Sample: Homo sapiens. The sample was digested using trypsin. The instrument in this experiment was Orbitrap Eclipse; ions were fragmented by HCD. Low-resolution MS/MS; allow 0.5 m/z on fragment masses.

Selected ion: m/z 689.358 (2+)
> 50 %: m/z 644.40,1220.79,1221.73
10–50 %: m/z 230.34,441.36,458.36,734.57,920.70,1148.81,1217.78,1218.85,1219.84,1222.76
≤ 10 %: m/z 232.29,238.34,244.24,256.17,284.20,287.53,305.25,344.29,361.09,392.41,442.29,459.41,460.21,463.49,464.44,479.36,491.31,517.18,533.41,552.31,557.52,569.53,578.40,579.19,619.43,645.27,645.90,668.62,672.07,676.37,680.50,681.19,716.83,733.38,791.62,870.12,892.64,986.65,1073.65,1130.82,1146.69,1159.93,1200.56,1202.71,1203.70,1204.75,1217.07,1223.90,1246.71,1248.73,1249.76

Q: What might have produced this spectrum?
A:
1) (+304.21)-SVQDGEPWR (secure, 99%)

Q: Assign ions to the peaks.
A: [(644.40, "y5"), (458.36, "y3"), (734.57, "b4"), (920.70, "b6"), (441.36, "y3-17"), (1203.70, "b8"), (645.27, "y5 13C"), (680.50, "parent-18(2+)"), (1204.75, "b8 13C"), (791.62, "b5"), (442.29, "y3-17 13C"), (463.49, "a2"), (392.41, "b1"), (491.31, "b2"), (892.64, "a6"), (986.65, "y8"), (344.29, "y2-17"), (569.53, "y4-18"), (459.41, "y3 13C")]

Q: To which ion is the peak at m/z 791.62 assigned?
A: The peak at m/z 791.62 comes from b5, that is, the first 5 residues (SVQDG), charge 1+.

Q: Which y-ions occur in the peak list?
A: y3, y5 and y8.